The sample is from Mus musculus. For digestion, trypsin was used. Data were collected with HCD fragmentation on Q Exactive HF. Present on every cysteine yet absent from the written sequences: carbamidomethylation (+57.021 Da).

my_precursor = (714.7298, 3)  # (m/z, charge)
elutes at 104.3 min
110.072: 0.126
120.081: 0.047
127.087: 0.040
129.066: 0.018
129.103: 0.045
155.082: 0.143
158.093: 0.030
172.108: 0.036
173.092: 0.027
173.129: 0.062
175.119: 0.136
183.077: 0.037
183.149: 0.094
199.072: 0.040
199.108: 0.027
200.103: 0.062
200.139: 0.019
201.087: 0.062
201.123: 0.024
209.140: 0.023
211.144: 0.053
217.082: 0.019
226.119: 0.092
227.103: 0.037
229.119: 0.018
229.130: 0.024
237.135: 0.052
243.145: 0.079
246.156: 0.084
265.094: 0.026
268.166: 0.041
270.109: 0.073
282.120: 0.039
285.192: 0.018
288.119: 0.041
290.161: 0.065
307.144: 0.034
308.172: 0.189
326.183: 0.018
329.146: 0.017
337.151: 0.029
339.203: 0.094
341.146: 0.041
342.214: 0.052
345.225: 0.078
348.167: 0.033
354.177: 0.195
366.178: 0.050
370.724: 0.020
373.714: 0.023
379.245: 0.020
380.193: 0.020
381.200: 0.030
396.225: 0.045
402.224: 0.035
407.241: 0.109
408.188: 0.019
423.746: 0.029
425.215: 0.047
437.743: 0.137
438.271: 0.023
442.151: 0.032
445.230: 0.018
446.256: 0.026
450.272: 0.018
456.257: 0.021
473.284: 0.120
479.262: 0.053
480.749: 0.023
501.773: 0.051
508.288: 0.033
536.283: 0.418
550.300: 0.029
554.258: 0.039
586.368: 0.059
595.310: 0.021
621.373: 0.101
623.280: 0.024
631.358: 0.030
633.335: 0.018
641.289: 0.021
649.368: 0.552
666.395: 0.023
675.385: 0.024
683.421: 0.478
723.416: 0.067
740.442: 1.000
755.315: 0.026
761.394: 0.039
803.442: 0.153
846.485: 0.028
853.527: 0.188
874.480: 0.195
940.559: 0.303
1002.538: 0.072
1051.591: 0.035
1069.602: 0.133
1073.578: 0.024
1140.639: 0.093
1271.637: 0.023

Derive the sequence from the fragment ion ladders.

From precursor m/z 714.7298 and charge 3+, the neutral mass comes to 2141.168 Da.

y series, read from the C-terminus, starting from water plus a proton (19.018):
y1 175.119: +156.101 = R
y2 246.156: +71.037 = A
y3 345.225: +99.069 = V
y4 473.284: +128.059 = Q
y5 586.368: +113.084 = L/I
y6 683.421: +97.053 = P
y7 740.442: +57.021 = G
y8 853.527: +113.085 = L/I
y9 940.559: +87.032 = S
y10 1069.602: +129.043 = E
y11 1140.639: +71.037 = A
From the last y ion up to MH+: 1001.54 = an unread stretch

b series, reading in from the N-terminus, initial value a proton (1.007):
b 308.172: +307.165 = an unread stretch
b 407.241: +99.069 = V
b 536.283: +129.042 = E
b 649.368: +113.085 = L/I
b 803.442: +154.074 = possibly G + P
b 874.480: +71.038 = A
b 1002.538: +128.058 = Q
b 1073.578: +71.040 = A

From these steps alone: [307.165 Da]VEL[154.074 Da]AQAESLGPLQVAR. L stands for leucine or isoleucine, which have the same mass.

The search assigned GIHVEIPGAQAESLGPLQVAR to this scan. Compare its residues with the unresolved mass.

- GIH: calculated 307.164, observed 307.165
- PG: calculated 154.074, observed 154.074
Total: 2141.159 Da calculated, 2141.168 Da from the precursor.

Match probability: 99%
Ions assigned:
110.072 immonium H
127.087 PG-CO internal
129.066 GA internal
155.082 PG internal
158.093 y1-NH3+
172.108 AQ-CO internal
173.092 AE-CO internal
173.129 SL-CO internal
175.119 y1+
183.077 AE-H2O internal
183.149 IP-CO internal
199.072 ES-H2O internal
200.103 AQ internal
201.087 AE internal
201.123 SL internal
209.140 HV-CO internal
211.144 IP internal
217.082 ES internal
226.119 PGA internal
229.119 VE internal
229.130 y2-NH3+
237.135 HV internal
246.156 y2+
268.166 IPG internal
270.109 AES-H2O internal
288.119 AES internal
290.161 b3-H2O+
308.172 b3+
329.146 QAE internal
339.203 PLQ internal
342.214 y6++
345.225 y3+
348.167 HVE-H2O internal
354.177 PGAQ internal
366.178 HVE internal
370.724 y7++
373.714 b7++
379.245 a4+
396.225 GPLQ internal
402.224 b8++
407.241 b4+
425.215 PGAQA internal
437.743 b9++
438.271 PLQV internal
456.257 y4-NH3+
473.284 y4+
479.262 IHVE internal
501.773 b10++
508.288 a5+
536.283 b5+
554.258 PGAQAE internal
586.368 y5+
621.373 a6+
631.358 b6-H2O+
649.368 b6+
666.395 y6-NH3+
683.421 y6+
723.416 y7-NH3+
740.442 y7+
803.442 b8+
846.485 a9+
853.527 y8+
874.480 b9+
940.559 y9+
1002.538 b10+
1051.591 y10-H2O+
1069.602 y10+
1073.578 b11+
1140.639 y11+
1271.637 b13-H2O+